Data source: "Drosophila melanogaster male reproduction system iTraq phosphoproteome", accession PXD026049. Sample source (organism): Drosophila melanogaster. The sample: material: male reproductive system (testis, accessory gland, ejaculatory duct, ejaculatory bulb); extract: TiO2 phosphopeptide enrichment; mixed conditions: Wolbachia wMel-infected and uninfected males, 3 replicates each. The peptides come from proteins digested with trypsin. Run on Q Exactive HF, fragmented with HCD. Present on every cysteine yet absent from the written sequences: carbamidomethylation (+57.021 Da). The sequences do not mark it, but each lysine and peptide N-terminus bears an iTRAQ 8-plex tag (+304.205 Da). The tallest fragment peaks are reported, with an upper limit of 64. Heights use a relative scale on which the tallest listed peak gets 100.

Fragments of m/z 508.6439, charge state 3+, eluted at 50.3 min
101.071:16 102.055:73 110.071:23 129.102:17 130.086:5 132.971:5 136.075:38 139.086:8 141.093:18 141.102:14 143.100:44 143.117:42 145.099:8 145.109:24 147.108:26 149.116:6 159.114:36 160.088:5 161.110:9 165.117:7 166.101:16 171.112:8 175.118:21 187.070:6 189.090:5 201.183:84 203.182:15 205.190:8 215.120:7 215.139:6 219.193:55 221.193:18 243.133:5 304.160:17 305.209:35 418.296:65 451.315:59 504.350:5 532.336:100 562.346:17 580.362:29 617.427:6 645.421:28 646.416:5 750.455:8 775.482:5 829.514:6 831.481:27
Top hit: INLEGLEK (90%); or LNLEGLEK (5%)
Mass alone cannot separate the I and L versions.
Modifications: only the fixed ones; Molecular formula: C54[13C]14H118N16[15N]2O20; Monoisotopic mass: 1522.9180 Da; Error: -5.3 ppm; Explained intensity: 42%; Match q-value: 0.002; Observed mass: 1522.910 Da; Order not shown by the fragments: none
What each peak is for the leading candidate:
101.071 16 ?
102.055 73 immonium E
110.071 23 ?
129.102 17 ?
130.086 5 ?
132.971 5 ?
136.075 38 ?
139.086 8 ?
141.093 18 ?
141.102 14 ?
143.100 44 ?
143.117 42 ?
145.099 8 ?
145.109 24 ?
147.108 26 ?
149.116 6 ?
159.114 36 ?
160.088 5 ?
161.110 9 ?
165.117 7 ?
166.101 16 ?
171.112 8 ?
175.118 21 ?
187.070 6 ?
189.090 5 ?
201.183 84 ?
203.182 15 ?
205.190 8 ?
215.120 7 ?
215.139 6 ?
219.193 55 ?
221.193 18 ?
243.133 5 ?
304.160 17 ?
305.209 35 intact tag
418.296 65 b(1)+
451.315 59 y(1)+
504.350 5 a(2)+
532.336 100 b(2)+
562.346 17 y(2)-H2O+
580.362 29 y(2)+
617.427 6 a(3)+
645.421 28 b(3)+
646.416 5 ?
750.455 8 y(4)+
775.482 5 ?
829.514 6 ?
831.481 27 b(5)+